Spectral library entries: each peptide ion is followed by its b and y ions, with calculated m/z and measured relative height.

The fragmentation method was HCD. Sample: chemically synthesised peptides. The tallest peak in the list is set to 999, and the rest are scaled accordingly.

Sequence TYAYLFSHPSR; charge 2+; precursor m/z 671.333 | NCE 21
175.119 : 30 <y1>
262.151 : 20 <y2>
265.118 : 500 <b2>
336.155 : 559 <b3>
359.204 : 639 <y3>
422.227 : 50 <y7++>
496.263 : 330 <y4>
499.219 : 260 <b4>
503.759 : 360 <y8++>
539.277 : 999 <y9++>
583.295 : 569 <y5>
612.303 : 220 <b5>
620.809 : 200 <y10++>
730.363 : 969 <y6>
759.371 : 100 <b6>
843.447 : 629 <y7>
846.403 : 50 <b7>
983.462 : 260 <b8>
1006.510 : 410 <y8>
1077.548 : 500 <y9>
1167.547 : 20 <b10>

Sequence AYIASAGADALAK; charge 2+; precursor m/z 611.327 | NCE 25
147.113 : 30 <y1>
218.150 : 50 <y2>
235.108 : 799 <b2>
331.234 : 20 <y3>
348.192 : 529 <b3>
402.217 : 20 <y9++>
402.271 : 40 <y4>
419.229 : 170 <b4>
494.277 : 150 <y11++>
506.261 : 60 <b5>
517.298 : 40 <y5>
575.809 : 20 <y12++>
577.298 : 50 <b6>
588.335 : 60 <y6>
634.320 : 20 <b7>
645.357 : 569 <y7>
716.394 : 330 <y8>
803.426 : 839 <y9>
874.463 : 999 <y10>
891.421 : 10 <b10>
987.547 : 330 <y11>

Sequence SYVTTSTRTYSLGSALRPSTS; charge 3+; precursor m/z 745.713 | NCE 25
106.050 : 20 <y1>
207.098 : 20 <y2>
251.103 : 649 <b2>
350.171 : 200 <b3>
391.182 : 140 <y4>
409.722 : 10 <y8++>
438.233 : 10 <y9++>
451.219 : 80 <b4>
494.775 : 10 <y10++>
499.251 : 20 <b9++>
547.283 : 100 <y5>
552.266 : 20 <b5>
624.299 : 40 <b11++>
660.367 : 200 <y6>
680.841 : 10 <b12++>
709.352 : 30 <b13++>
731.405 : 110 <y7>
748.397 : 40 <y14++>
752.868 : 20 <b14++>
798.921 : 90 <y15++>
818.437 : 150 <y8>
842.437 : 220 <y16++>
875.458 : 400 <y9>
892.961 : 340 <y17++>
896.447 : 20 <b8>
922.979 : 250 <b17++>
943.484 : 999 <y18++>
988.542 : 50 <y10>
993.019 : 559 <y19++>
997.495 : 40 <b9>
1015.021 : 10 <b19++>
1065.545 : 30 <b20++>
1075.574 : 70 <y11>
1160.558 : 40 <b10>
1247.590 : 50 <b11>
1360.674 : 20 <b12>
1417.696 : 10 <b13>

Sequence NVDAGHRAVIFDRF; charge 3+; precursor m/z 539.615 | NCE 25
166.086 : 130 <y1>
214.119 : 110 <b2>
322.187 : 20 <y2>
329.146 : 20 <b3>
411.204 : 20 <b8++>
460.738 : 30 <b9++>
512.290 : 20 <y8++>
517.281 : 10 <b10++>
580.820 : 20 <y9++>
584.283 : 30 <y4>
609.331 : 100 <y10++>
644.849 : 170 <y11++>
697.367 : 40 <y5>
702.363 : 999 <y12++>
751.897 : 50 <y13++>

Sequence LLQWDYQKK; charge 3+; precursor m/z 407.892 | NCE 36
147.113 : 638 <y1>
227.175 : 236 <b2>
275.208 : 999 <y2>
283.668 : 153 <y4++>
341.182 : 111 <y5++>
355.234 : 42 <b3>
403.266 : 305 <y3>
434.222 : 69 <y6++>
566.330 : 874 <y4>
681.357 : 888 <y5>
867.436 : 597 <y6>
995.495 : 42 <y7>

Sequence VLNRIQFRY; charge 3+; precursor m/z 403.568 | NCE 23
213.160 : 50 <b2>
441.751 : 10 <y6++>
485.251 : 20 <y3>
498.772 : 999 <y7++>
555.314 : 899 <y8++>
613.309 : 20 <y4>

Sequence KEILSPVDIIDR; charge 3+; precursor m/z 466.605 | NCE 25
175.119 : 70 <y1>
258.145 : 10 <b2>
258.661 : 50 <y4++>
286.176 : 20 <b5++>
290.146 : 80 <y2>
316.174 : 10 <y5++>
334.703 : 80 <b6++>
371.229 : 30 <b3>
403.230 : 380 <y3>
414.235 : 160 <y7++>
441.750 : 10 <b8++>
457.751 : 20 <y8++>
484.313 : 80 <b4>
516.314 : 200 <y4>
571.345 : 519 <b5>
631.341 : 999 <y5>
668.398 : 70 <b6>
730.409 : 80 <y6>
767.466 : 60 <b7>
827.462 : 30 <y7>
882.493 : 160 <b8>
995.577 : 20 <b9>